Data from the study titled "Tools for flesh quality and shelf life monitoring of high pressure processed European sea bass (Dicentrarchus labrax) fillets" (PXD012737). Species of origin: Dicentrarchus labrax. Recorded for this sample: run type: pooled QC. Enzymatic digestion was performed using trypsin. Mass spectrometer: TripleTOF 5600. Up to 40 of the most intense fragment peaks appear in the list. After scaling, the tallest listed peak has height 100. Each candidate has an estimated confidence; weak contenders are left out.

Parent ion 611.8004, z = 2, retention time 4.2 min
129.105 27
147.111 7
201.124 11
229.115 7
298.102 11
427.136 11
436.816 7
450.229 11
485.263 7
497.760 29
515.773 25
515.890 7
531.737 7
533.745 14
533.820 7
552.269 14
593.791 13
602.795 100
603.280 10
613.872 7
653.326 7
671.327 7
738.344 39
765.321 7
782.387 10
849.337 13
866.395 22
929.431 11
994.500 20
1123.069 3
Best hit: EVKQGEEFEK
Match confidence: very high
Mods: none | Formula: C53H83N13O20 | Monoisotopic mass: 1221.5877 Da | Precursor mass error: -1.2 ppm | Cleavages seen: 5 of 9 | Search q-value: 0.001 | From protein: Adenylate kinase isoenzyme 1 (AK1, A0A8C4DBM1) | Precursor neutral mass: 1221.586 Da | Stretches of unproven order: E1-V2, G5-E6, E7-E9
Fragment matches:
147.111,y1
552.269,y4
738.344,y6
866.395,y7
994.500,y8
229.115,b2
485.263,b4
671.327,b6
653.326,b6-H2O
929.431,b8-H2O
201.124,a2
602.795,precursor-H2O(2+)
603.280,precursor-NH3(2+)